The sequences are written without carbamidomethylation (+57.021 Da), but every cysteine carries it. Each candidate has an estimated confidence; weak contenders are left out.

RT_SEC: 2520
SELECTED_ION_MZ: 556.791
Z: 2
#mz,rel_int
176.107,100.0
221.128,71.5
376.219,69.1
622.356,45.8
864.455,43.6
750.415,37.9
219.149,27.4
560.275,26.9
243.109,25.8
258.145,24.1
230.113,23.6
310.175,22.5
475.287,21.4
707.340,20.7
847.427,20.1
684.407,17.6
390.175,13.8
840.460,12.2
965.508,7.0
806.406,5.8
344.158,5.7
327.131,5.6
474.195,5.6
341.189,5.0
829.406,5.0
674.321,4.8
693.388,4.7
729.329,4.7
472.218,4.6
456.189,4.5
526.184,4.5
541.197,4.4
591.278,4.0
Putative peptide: FTNGAFVTQK (prob. 99%)
Molecular formula: C51H77N13O15 | Backbone bonds with an ion: 7 of 9 | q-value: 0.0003 | Observed mass: 1111.567 Da | Order not fixed by the main ion series: T8-K10
Explained peaks: 221.128 = a2; 376.219 = y3; 622.356 = y5; 864.455 = y8; 750.415 = y7; 243.109 = int NGA; 258.145 = y2-NH3; 230.113 = int TQ; 475.287 = y4; 847.427 = y8-NH3; 390.175 = int NGAF; 965.508 = y9; 344.158 = int TNGA; 474.195 = b5-NH3; 693.388 = y6

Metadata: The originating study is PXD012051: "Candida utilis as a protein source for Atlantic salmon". Organism: Salmo salar. Plasma diluted to 40 µg protein, in-solution trypsin digestion, ZipTip C18 cleanup; nanoLC on 50 cm Acclaim PepMap C18 coupled to Q Exactive, DDA top-10 HCD, label-free MS1 quantification with MaxQuant. Sample conditions: material: blood plasma. Proteolysis: trypsin. Spectra were acquired on Q Exactive.